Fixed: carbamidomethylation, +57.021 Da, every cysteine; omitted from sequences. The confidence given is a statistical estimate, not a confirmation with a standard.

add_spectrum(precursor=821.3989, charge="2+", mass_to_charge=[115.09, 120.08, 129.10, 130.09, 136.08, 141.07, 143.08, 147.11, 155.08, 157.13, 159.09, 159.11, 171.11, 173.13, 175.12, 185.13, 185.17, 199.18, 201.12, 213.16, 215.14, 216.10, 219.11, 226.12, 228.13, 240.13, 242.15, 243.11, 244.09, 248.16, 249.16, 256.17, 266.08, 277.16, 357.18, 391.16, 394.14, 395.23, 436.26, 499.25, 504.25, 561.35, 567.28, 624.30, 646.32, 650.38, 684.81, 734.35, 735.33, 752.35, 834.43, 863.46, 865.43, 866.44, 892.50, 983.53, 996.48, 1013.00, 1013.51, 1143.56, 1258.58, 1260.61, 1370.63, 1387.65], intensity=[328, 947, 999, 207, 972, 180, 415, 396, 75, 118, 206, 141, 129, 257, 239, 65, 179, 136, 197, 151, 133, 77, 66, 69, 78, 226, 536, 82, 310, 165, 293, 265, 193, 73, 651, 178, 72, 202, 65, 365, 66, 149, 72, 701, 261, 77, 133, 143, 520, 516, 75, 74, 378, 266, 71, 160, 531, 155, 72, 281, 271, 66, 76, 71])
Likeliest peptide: (+43.01)-VIQDFMIQGGDFTK
Confidence in the match: high
Modifications: carbamylation on the N-terminus
Molecular formula: C73H112N18O23S
Calculated monoisotopic mass: 1640.7868 Da
Error: -2.2 ppm
Matched intensity: 62%
From protein: Peptidyl-prolyl cis-trans isomerase (NEMVEDRAFT_v1g191841, A7SNV5)
Organism: Nematostella vectensis
Neutral mass: 1640.783 Da
Order not shown by the fragments: M6-I7, G10-D11
Fragment annotation:
y1-H2O	129.10
immonium F	120.08
y6	624.30
internal IQD	357.18
internal IQ	242.15
y9	996.48
y7-NH3	735.33
y7	752.35
b1	143.08
y1	147.11
b4	499.25
a1	115.09
internal QD	244.09
y10	1143.56
y11	1258.58
b2	256.17
b5	646.32
y1-NH3	130.09
y3	395.23
internal QDF	391.16
y2	248.16
y7-H2O	734.35
y12-H2O++	684.81
internal QGG	243.11
internal QD-CO	216.10
y5	567.28
internal DFM	394.14
internal IQDF	504.25

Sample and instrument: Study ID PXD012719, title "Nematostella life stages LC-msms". Sample species: Nematostella vectensis. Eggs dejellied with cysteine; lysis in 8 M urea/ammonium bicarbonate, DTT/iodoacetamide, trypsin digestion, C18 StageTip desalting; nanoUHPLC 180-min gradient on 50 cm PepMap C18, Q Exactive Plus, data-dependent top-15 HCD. The enzyme used for digestion was trypsin. The peak lists were processed by MaxQuant, which moves fragments of known charge to their 1+ m/z.